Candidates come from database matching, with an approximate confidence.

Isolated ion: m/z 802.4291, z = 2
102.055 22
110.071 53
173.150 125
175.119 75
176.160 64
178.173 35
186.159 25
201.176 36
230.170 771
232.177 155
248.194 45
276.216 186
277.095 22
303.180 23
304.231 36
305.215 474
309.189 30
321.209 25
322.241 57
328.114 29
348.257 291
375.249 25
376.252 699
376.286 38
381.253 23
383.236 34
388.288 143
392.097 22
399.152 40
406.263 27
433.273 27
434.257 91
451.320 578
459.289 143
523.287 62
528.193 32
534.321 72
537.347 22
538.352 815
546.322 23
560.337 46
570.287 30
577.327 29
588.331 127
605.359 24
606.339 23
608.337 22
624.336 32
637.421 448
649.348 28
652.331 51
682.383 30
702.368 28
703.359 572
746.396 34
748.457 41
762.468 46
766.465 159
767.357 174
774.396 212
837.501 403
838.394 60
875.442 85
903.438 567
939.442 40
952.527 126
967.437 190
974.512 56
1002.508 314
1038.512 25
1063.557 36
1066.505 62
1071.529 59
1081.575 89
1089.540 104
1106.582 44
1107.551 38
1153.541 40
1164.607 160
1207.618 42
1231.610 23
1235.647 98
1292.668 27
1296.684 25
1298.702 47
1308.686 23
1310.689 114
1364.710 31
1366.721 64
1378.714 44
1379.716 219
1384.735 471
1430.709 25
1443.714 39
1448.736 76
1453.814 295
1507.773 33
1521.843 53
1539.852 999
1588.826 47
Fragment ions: {"y1 +K[TMTpro]": 451.320, "y2 +S": 538.352, "y3 +V": 637.421, "y4 +E": 766.465, "y5 +A": 837.501, "y6 +D": 952.527, "y7 +Q[Deamidated]": 1081.575, "b1 +[TMTpro]-A": 376.252, "b2 +M[Oxidation]": 523.287, "b3 +Q[Deamidated]": 652.331, "b4 +D": 767.357, "b5 +A": 838.394, "b6 +E": 967.437, "b7 +V": 1066.505, "b8 +S": 1153.541, "y4-H2O": 748.457, "y7-H2O": 1063.557, "y8-CH4SO": 1164.607, "b2-CH4SO": 459.289, "b3-CH4SO": 588.331, "b4-CH4SO": 703.359, "b5-CH4SO": 774.396, "b6-CH4SO": 903.438, "b7-CH4SO": 1002.508, "b8-CH4SO": 1089.540, "a1": 348.257, "a3": 624.336, "a6": 939.442, "a7": 1038.512, "imm E": 102.055, "cleaved tag": 305.215}
Top hit: [TMTpro]-AM[Oxidation]Q[Deamidated]DAEVSK[TMTpro]
Est. probability: 99%
Other contenders: none in contention
Modified residues: a TMTpro tag on the N-terminus, oxidation on M2, deamidation on Q3 and a TMTpro tag on K9
Elemental formula: C55[13C]14H116N12[15N]4O24S
Theoretical neutral mass: 1602.8420 Da
Precursor error: +1.0 ppm
Backbone bonds with an ion: 8 of 8
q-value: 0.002
Source protein: Stress-70 protein, mitochondrial (HSPA9, P38646)
Location: 369-377
Taxon: Homo sapiens
Precursor neutral mass: 1602.844 Da
Stretches of unproven order: none

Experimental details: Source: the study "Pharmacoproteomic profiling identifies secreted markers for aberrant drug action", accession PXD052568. Species sampled: Homo sapiens. Sample details: strain: HepaRG. The digestion used trypsin.